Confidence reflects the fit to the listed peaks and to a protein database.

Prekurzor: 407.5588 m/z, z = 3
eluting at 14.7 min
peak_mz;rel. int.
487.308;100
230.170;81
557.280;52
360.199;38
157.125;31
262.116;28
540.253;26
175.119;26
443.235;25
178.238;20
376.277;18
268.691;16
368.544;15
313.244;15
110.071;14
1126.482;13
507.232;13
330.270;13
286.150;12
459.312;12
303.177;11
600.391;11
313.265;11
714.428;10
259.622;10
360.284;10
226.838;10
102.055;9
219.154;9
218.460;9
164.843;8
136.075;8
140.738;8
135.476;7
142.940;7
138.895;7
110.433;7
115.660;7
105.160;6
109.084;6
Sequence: K[TMT6plex]ELNM[Oxidation]GQR [probable]
Modified residues: a TMT 6/10/11-plex tag on K1 and oxidation on M5
Formula: C47[13C]4H90N15[15N]O16S
Calculated monoisotopic mass: 1219.6546 Da
Mass error: -0.0 ppm
Backbone bonds with an ion: 6 of 7
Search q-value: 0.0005
Protein match: Medium-chain specific acyl-CoA dehydrogenase, mitochondrial (ALDH1A3, A0ABI7Y1A1)
Observed mass: 1219.655 Da
Ion assignments: [(175.119, "y1"), (303.177, "y2"), (360.199, "y3"), (507.232, "y4"), (487.308, "b2"), (600.391, "b3"), (714.428, "b4"), (286.150, "y2-NH3"), (443.235, "y4-CH4SO"), (557.280, "y5-CH4SO"), (330.270, "a1"), (459.312, "a2"), (102.055, "Imm-E"), (230.170, "cleaved tag")]

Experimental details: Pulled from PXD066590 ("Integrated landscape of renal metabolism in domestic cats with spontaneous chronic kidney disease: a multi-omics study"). The sample comes from Felis catus. Sample conditions: material: kidney medulla. Protein cleavage by trypsin. The instrument in this experiment was Orbitrap Fusion Lumos.